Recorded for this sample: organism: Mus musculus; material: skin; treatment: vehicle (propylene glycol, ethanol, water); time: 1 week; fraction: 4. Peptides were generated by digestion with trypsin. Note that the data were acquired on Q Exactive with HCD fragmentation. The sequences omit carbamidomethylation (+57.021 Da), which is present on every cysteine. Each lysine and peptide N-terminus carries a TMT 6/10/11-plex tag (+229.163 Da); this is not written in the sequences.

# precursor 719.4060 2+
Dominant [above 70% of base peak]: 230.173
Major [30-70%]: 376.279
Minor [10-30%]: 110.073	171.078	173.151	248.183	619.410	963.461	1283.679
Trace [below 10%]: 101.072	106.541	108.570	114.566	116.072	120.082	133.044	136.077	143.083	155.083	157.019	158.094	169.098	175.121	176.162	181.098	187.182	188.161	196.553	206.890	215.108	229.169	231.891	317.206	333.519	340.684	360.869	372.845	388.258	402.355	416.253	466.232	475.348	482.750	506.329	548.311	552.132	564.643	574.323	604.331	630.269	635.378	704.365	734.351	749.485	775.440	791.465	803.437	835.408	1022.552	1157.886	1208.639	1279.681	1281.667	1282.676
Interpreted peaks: [(376.279, "y1 +K"), (475.348, "y2 +V"), (1022.552, "y7"), (416.253, "b1 +W"), (574.323, "b3 +SA"), (734.351, "b4 +C"), (835.408, "b5 +T"), (963.461, "b6 +Q"), (388.258, "a1"), (101.072, "imm. Q"), (133.044, "imm. C(cam)"), (230.173, "intact tag")]
Likeliest peptide: WSACTQVK
Assignment confidence: high, 98%
Theoretical neutral mass: 1436.7852 Da; Mass error: +8.5 ppm; Cleavages seen: 6 of 7; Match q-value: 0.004; Precursor neutral mass: 1436.797 Da